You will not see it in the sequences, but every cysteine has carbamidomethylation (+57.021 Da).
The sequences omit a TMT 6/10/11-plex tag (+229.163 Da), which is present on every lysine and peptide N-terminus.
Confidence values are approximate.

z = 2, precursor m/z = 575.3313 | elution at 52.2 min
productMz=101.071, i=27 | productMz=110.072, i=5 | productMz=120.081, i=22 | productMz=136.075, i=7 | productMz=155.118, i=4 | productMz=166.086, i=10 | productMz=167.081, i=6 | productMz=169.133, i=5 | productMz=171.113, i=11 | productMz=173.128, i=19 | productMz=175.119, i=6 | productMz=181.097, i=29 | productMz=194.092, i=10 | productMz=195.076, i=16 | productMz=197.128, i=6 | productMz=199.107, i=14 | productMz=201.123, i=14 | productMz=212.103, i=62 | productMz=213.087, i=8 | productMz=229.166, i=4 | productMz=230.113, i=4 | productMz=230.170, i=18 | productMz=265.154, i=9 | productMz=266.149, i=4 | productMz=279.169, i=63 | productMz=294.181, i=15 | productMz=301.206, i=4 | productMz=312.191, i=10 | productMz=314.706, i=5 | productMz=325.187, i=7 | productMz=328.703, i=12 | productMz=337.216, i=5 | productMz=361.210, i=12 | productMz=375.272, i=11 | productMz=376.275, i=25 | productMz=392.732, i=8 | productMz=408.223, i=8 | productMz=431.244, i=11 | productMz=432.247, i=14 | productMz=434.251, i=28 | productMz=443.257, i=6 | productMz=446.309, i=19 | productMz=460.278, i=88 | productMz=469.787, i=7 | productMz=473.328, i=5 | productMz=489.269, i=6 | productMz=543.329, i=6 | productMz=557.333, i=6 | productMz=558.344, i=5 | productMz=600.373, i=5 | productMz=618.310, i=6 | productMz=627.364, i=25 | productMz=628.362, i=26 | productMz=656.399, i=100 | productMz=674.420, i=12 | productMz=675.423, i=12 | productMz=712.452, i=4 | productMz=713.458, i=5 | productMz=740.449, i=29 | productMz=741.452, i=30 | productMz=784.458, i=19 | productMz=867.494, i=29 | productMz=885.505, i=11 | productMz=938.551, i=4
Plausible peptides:
  MVPVQTVF (99%)
PTMs: only the fixed ones
Formula: C51[13C]4H89N10[15N]O13S
Monoisotopic mass: 1148.6467 Da
Share of listed intensity explained: 35%
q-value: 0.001
Protein match: Chemotaxis protein CheA (E8L03_05850, A0ABX6ND03)
Species: Oceanidesulfovibrio marinus
Neutral mass: 1148.648 Da
Cleavage: one end was not made by the enzyme
Stretches of unproven order: none
Explained peaks: 166.086 [y1 +F], 265.154 [y2 +V], 361.210 [b1 +M], 460.278 [b2 +V], 557.333 [b3 +P], 656.399 [b4 +V], 784.458 [b5 +Q], 885.505 [b6 +T], 867.494 [b6-H2O], 325.187 [int PVQ], 101.071 [Q immonium], 120.081 [F immonium], 230.170 [cleaved tag]

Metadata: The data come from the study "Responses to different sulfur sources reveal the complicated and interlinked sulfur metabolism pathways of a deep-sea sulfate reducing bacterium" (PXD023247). Sample source (organism): Oceanidesulfovibrio marinus. The sample: run type: fraction series; strain: CS1; material: cells. Proteins were proteolysed with trypsin. The spectra come from Q Exactive Plus, and fragmentation was by HCD.